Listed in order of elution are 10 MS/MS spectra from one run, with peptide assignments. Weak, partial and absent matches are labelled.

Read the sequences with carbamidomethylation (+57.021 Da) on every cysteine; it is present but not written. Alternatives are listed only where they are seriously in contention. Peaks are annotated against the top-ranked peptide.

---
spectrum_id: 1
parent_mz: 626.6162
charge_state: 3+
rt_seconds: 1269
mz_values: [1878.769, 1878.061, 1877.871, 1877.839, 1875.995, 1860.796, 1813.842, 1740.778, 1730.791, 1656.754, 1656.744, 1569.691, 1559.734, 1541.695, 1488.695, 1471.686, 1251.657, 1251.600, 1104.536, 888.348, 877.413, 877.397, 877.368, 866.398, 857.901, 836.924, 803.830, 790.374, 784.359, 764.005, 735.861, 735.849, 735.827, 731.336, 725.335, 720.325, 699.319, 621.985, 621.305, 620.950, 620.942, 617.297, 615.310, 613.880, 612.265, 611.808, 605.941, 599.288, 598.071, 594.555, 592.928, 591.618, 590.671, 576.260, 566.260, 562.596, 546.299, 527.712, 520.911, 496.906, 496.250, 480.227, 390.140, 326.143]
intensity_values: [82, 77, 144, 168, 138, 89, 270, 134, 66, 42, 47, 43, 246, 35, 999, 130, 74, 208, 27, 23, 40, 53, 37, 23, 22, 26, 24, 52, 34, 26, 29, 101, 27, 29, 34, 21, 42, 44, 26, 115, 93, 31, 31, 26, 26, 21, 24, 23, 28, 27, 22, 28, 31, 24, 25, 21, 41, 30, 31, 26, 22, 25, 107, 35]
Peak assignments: 546.299 y4 | 790.374 y6 +DE | 877.397 y7 +S | 1104.536 y9 +NL | 617.297 y10(2+) +E | 1488.695 y13 +PGT | 1559.734 y14 +A | 1730.791 y16 +GN | 390.140 b4 | 888.348 b9 | 1471.686 y13-17 | 735.849 y13-18(2+) | 1541.695 y14-18 | 1656.744 y15-17 | 620.942 parent-17(3+) | 1877.839 parent
Top hit: M[+15.9949]GNAPGTENLSDEEKNR 0.99
Calculated mass: 1876.8221 Da
Precursor error: +2.5 ppm
Explained intensity: 48%
Observed mass: 1876.827 Da
Order not shown by the fragments: G2-N3, P5-T7, D12-E13, E14-R17

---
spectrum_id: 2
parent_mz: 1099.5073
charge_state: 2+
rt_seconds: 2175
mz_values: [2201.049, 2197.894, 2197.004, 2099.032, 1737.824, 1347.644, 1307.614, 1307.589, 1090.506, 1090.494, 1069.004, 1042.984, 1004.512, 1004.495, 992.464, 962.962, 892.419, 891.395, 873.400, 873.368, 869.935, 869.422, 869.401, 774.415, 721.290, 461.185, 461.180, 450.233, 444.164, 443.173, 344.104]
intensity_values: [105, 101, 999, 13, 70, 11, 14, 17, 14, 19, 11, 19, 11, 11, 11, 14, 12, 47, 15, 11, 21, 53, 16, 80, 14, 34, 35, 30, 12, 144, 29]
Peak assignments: 450.233 y4 | 774.415 y7 +PNI | 1004.495 y9 +TE | 1307.614 y12 +SSE | 1737.824 y16 | 869.422 y16(2+) | 461.180 b4 | 721.290 b6 +PY | 891.395 b8 +GI | 344.104 b3-18 | 443.173 b4-18 | 444.164 b4-17 | 873.400 b8-18 | 1090.494 parent-18(2+)
Top hit: NCSVPYGISSETEPNISSTR 0.90
Calculated mass: 2196.9957 Da
Precursor error: +2.0 ppm
Explained intensity: 29%
Observed mass: 2197.000 Da
Order not shown by the fragments: N1-V4, P5-Y6, G7-I8, S9-E11, T12-E13, P14-I16, S17-R20

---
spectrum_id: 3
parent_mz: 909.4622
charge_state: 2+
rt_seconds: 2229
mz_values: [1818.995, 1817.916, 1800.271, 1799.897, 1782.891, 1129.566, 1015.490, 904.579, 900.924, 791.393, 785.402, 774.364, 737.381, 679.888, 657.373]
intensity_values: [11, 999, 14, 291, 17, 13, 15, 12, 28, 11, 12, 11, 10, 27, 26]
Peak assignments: 657.373 y5 | 679.888 y12(2+) | 737.381 y13(2+) +D | 785.402 b7 | 1015.490 y9-18 | 1129.566 y10-17 | 1817.916 parent
Top hit: QSEDVLIFGGDQTPRR 0.90
Calculated mass: 1816.9068 Da
Precursor error: +1.7 ppm
Explained intensity: 74%
Observed mass: 1816.910 Da
Order not shown by the fragments: Q1-E3, V5-I7, F8-D11, Q12-R16

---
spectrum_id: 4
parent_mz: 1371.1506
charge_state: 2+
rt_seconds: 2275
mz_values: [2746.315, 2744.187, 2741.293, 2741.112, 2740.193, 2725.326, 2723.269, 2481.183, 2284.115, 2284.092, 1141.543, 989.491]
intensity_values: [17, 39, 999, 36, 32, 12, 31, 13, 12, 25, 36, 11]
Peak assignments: 989.491 y9 | 1141.543 y22(2+) | 2741.293 parent
Top hit: CVTVPGPVENNGCPVATTGPVTEETR 0.60
Observed mass: 2740.287 Da

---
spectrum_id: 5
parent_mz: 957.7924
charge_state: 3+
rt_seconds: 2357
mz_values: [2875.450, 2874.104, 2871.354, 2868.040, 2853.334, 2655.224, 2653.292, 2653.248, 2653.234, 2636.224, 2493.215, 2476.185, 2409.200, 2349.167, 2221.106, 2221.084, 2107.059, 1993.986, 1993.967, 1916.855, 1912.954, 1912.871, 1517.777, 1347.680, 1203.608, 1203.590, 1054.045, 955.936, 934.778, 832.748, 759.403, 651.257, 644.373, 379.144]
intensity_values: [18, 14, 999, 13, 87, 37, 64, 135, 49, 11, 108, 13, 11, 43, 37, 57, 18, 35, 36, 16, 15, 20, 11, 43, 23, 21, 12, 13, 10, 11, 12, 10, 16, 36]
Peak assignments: 644.373 y5 | 759.403 y6 +D | 1347.680 y11 | 1517.777 y13 +AV | 1993.967 y17 | 2107.059 y18 +L | 2221.106 y19 +N | 2349.167 y20 +Q | 1203.590 y21(2+) +G | 2493.215 y22 +S | 2653.248 y23 +C | 379.144 b3 +AFC | 651.257 b6 +SGQ | 2476.185 y22-17 | 2636.224 y23-17 | 2871.354 parent
Top hit: AFCSGQNLEEAFAVGKEHHDQDIIR 0.90
Calculated mass: 2870.3406 Da
Precursor error: +5.1 ppm
Explained intensity: 75%
Observed mass: 2870.355 Da
Order not shown by the fragments: A1-F2, E9-F12, A13-V14, G15-H19, Q21-R25

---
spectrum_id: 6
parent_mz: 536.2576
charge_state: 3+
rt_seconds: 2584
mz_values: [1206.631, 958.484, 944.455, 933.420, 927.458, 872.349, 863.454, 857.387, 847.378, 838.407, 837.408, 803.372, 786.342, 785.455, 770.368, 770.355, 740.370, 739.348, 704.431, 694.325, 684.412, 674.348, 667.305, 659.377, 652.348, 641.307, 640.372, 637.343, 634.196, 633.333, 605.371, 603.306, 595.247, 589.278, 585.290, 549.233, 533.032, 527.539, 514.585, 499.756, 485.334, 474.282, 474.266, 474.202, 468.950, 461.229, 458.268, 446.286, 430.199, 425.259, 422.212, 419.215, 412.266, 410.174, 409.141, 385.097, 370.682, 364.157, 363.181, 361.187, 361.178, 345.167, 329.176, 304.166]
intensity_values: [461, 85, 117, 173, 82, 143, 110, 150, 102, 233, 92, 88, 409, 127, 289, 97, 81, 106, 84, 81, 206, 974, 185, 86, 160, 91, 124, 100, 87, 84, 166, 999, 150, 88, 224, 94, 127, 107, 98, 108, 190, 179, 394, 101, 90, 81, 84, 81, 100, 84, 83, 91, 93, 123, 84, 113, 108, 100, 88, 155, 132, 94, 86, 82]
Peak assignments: 304.166 y2 +ER | 361.187 y3 +G | 474.266 y4 +I | 603.306 y5 +E | 674.348 y6 +A | 837.408 y7 +Y | 419.215 y7(2+) | 770.355 b6 | 933.420 b7 +Y | 585.290 y5-18 | 410.174 internal DFF
Top hit: MKDFFTYAEIGER 0.99
Calculated mass: 1605.7497 Da
Precursor error: +0.8 ppm
Explained intensity: 33%
Observed mass: 1605.751 Da
Order not shown by the fragments: M1-T6, E12-R13

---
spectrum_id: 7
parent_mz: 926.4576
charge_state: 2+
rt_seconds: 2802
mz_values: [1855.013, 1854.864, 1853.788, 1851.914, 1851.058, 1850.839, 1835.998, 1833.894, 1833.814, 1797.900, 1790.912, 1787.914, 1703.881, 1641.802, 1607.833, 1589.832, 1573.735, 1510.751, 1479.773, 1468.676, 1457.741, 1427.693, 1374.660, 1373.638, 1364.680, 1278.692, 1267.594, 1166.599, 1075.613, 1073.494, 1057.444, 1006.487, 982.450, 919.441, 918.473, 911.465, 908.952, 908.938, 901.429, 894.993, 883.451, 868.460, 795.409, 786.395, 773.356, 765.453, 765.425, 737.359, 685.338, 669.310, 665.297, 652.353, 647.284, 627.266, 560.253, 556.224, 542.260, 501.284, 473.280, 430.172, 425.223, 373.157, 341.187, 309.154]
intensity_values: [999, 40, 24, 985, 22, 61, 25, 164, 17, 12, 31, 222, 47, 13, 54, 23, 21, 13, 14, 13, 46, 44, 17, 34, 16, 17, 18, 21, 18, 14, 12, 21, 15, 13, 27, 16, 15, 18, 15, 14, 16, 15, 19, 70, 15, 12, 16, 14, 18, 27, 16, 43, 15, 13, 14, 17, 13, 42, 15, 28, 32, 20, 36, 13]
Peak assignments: 425.223 y3 +FMK | 652.353 y5 +NL | 765.425 y6 +I | 1278.692 y11 | 1479.773 y14 +GGS | 1607.833 y15 +Q | 373.157 b3 +M[+15.9949]PQ | 430.172 b4 +G | 1427.693 b14 | 1589.832 y15-18 | 795.409 y15-18(2+) | 309.154 b3-64 | 556.224 b6-18 | 669.310 b7-18 | 1641.802 b16-64 | 1851.914 parent
Top hit: M[+15.9949]PQGGSLSANQINLFMK 0.90
Calculated mass: 1850.9019 Da
Precursor error: -0.7 ppm
Explained intensity: 36%
Observed mass: 1850.901 Da
Order not shown by the fragments: M1-P2, G5-S6, L7-Q11, N13-L14, F15-K17

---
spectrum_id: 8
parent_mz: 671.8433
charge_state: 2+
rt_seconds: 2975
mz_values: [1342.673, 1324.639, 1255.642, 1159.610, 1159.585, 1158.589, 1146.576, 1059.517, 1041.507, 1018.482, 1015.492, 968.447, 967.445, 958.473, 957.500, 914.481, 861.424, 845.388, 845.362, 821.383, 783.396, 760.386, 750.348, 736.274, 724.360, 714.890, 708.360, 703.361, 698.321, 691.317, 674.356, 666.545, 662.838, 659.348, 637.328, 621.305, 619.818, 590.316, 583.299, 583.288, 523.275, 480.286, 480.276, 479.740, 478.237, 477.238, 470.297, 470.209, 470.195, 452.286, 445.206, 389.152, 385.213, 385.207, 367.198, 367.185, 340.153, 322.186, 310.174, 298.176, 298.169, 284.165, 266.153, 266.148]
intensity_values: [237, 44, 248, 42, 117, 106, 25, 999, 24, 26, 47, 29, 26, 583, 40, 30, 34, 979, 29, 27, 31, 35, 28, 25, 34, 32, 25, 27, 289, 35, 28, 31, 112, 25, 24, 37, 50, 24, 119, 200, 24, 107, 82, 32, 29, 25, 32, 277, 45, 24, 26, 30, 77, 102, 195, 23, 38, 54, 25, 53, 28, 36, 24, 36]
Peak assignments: 310.174 y2 +YK | 470.209 y3 +C | 583.288 y4 +I | 698.321 y5 +D | 845.388 y6 +F | 958.473 y7 +I | 479.740 y7(2+) | 1059.517 y8 +T | 1158.589 y9 +V | 1255.642 y10 +P | 284.165 b3 +SPV | 385.207 b4 +T | 760.386 b7 +IFD | 1041.507 y8-18 | 619.818 y10-17(2+) | 266.148 b3-18 | 367.198 b4-18 | 480.286 b5-18 | 1015.492 b9-18 | 662.838 parent-18(2+) | 1342.673 parent | 298.176 internal PVT | 389.152 internal DIC | 477.238 internal TIFD | 1159.585 y9 13C
Top hit: SPVTIFDICYK 0.99
Calculated mass: 1341.6639 Da
Precursor error: +6.1 ppm
Explained intensity: 78%
Observed mass: 1341.672 Da
Order not shown by the fragments: Y10-K11

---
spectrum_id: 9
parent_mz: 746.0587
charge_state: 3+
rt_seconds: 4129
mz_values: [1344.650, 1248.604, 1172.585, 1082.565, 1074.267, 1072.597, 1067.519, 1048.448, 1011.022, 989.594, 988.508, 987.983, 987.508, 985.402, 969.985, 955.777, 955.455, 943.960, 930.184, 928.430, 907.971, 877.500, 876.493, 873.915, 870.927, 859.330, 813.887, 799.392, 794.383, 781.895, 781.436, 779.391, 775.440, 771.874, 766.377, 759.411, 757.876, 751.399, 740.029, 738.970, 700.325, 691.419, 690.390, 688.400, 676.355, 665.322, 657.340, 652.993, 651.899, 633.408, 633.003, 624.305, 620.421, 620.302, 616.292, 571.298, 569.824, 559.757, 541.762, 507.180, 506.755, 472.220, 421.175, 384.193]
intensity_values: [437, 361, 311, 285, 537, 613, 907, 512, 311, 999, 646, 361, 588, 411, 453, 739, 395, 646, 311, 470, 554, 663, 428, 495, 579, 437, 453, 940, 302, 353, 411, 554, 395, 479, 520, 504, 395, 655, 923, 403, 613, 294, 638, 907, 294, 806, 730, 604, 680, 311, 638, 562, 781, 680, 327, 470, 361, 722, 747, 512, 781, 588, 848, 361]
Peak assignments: 775.440 y7 | 876.493 y8 +T | 989.594 y9 +L | 472.220 b5 | 700.325 b7 +DL | 799.392 b8 +V | 928.430 b9 +E | 624.305 b12(2+) +TAF | 988.508 y19-17(2+) | 541.762 b11-18(2+) | 766.377 b15-17(2+) | 794.383 b16-18(2+) | 907.971 b18-17(2+)
Top hit: KDNGGDLVETAFLTSGILMVR 0.90
Calculated mass: 2235.1569 Da
Precursor error: -1.2 ppm
Explained intensity: 22%
Observed mass: 2235.154 Da
Order not shown by the fragments: K1-G5, D6-L7, T10-F12, S15-R21

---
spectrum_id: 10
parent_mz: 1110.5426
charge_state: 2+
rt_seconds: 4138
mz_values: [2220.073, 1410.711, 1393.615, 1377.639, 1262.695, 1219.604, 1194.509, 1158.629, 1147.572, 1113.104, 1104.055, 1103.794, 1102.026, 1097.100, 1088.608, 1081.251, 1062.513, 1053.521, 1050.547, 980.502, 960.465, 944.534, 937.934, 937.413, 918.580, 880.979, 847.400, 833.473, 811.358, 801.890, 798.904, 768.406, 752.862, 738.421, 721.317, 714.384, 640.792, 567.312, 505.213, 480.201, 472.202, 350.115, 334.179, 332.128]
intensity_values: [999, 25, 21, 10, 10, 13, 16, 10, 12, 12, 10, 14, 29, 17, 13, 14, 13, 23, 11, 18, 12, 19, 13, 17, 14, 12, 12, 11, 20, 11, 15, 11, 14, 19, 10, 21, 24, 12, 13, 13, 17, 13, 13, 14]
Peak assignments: 567.312 y5 | 714.384 y6 +F | 1158.629 y10 | 1410.711 y12 +DH | 1393.615 b12 | 937.413 b16(2+) | 332.128 b3-18 | 1102.026 parent-17(2+) | 2220.073 parent
Top hit: DFSFIAEDHMSLIFGYLSK 0.90
Calculated mass: 2219.0609 Da
Precursor error: +4.4 ppm
Explained intensity: 70%
Observed mass: 2219.071 Da
Order not shown by the fragments: D1-E7, D8-H9, M10-L12, G15-Y16, L17-K19

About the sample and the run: Source organism: Chryseobacterium nematophagum. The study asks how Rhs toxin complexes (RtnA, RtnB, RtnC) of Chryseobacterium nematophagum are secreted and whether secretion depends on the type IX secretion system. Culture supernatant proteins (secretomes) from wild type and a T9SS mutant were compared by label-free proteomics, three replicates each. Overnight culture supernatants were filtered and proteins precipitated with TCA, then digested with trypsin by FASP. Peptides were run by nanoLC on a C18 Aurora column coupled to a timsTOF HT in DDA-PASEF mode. The enzyme used for digestion was trypsin. The instrument in this experiment was timsTOF HT.